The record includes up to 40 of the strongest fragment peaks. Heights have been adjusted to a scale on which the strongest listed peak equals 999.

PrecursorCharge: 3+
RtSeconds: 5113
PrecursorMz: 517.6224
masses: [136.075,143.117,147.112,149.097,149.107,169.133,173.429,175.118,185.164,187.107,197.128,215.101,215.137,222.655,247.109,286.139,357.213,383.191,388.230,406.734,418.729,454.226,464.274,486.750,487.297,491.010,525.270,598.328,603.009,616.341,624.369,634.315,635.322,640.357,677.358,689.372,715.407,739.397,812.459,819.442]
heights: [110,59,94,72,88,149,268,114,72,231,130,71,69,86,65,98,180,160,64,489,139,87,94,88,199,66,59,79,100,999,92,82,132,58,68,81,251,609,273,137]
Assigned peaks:
  175.118 y1
  388.230 y3
  487.297 y4
  616.341 y5
  715.407 y6
  812.459 y7
  406.734 y7²⁺
  357.213 b3
  624.369 b6
  739.397 b7
  418.729 b8²⁺
  598.328 y5-H2O
  169.133 int PV-CO
  197.128 int PV
  286.139 int LGD
  383.191 int PLGD
Rank 1: K[Carboxymethyl]VAPLGDPVEVNVR - 75% or anything else - 25%

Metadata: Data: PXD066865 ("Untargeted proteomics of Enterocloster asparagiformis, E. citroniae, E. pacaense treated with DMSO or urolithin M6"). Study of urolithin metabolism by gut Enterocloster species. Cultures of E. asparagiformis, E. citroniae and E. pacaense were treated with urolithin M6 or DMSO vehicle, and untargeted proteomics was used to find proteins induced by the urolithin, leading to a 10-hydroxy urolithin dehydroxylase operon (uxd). Sample details: material: cell lysate; treatment: vehicle (DMSO); time: 4 h. Protein digestion was performed with trypsin. Source instrument: Orbitrap Fusion.